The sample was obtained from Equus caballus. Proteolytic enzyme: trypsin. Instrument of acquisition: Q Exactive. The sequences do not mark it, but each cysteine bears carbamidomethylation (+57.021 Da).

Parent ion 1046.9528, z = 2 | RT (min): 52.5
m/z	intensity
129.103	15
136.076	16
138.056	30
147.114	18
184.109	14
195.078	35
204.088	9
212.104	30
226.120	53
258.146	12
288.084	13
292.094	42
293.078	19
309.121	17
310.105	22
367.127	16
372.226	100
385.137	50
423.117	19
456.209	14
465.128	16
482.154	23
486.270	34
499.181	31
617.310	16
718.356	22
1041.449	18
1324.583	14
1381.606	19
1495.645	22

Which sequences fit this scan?
1. NPDGDVNGPWCYTMNPQK [very high, 99%]

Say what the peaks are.
129.103  y1-H2O
136.076  Imm-Y
147.114  y1
184.109  a2
195.078  b2-NH3
212.104  b2
226.120  PQ internal
258.146  y2-NH3
288.084  DGD internal
309.121  b3-H2O
310.105  b3-NH3
367.127  b4-NH3
372.226  y3
385.137  PDGD internal
482.154  b5-NH3
486.270  y4
499.181  b5
617.310  y5
718.356  y6
1041.449  y8
1324.583  y10
1381.606  y11
1495.645  y12

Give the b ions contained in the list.
b2 and b5.

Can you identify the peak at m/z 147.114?
m/z 147.114 corresponds to y1, i.e. the last residue (K), charge 1+.

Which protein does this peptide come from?
Plasminogen (PLG, P80010), residues 61 to 78.